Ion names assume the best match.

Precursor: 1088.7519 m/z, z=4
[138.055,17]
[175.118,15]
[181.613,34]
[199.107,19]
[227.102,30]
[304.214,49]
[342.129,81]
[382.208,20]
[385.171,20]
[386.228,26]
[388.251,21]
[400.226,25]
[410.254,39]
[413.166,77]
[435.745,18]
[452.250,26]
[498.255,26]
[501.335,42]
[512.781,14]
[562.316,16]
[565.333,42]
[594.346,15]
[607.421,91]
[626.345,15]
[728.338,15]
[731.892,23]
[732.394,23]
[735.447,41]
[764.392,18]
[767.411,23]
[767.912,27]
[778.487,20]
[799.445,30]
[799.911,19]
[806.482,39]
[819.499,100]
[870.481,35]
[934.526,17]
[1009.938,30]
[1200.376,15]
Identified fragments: y1 +R (175.118) | y2 +K(+304.21) (607.421) | y2²⁺ (304.214) | y4 +PD (819.499) | y4²⁺ (410.254) | y5 +D (934.526) | b1 +(+304.21)-M(+15.99) (452.250) | b2 +L (565.333) | b4 +PH (799.445) | b4²⁺ (400.226) | b5 +A (870.481) | b5²⁺ (435.745) | b7²⁺ +PG (512.781) | b8²⁺ +V (562.316) | b9²⁺ +Q (626.345) | y15-H3PO4²⁺ (1009.938) | b2-CH4SO (501.335) | b4-CH4SO (735.447) | b5-CH4SO (806.482) | int. PE-CO (199.107) | int. PE (227.102) | int. PED (342.129) | int. PGVQ (382.208) | int. PEDA (413.166)
Candidate: (+304.21)-M(+15.99)LPHAPGVQM(+15.99)QAIPEDAIPEES(+79.97)GDEDEDDPDK(+304.21)R
How sure: high, 90%
Mods: a TMTpro tag on the N-terminus, oxidation on M1, oxidation on M10, phosphorylation on S22 and a TMTpro tag on K32 | Elemental formula: C167[13C]14H286N43[15N]4O70PS2 | Theoretical neutral mass: 4350.9795 Da | Protein: Histone deacetylase 1 (HDAC1, Q13547) | Precursor neutral mass: 4350.978 Da | Order taken from the database: P3-H4, P6-G7, M10-D28, P30-D31

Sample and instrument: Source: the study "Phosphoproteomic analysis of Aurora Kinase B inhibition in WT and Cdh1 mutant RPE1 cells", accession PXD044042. The sample was taken from Homo sapiens. Sample conditions: strain: RPE1; material: cells; tmt mix: wild type and Cdh1 mutant, barasertib and untreated. The peptides result from digestion with trypsin. For these measurements the instrument was Orbitrap Eclipse and fragmentation was done by HCD.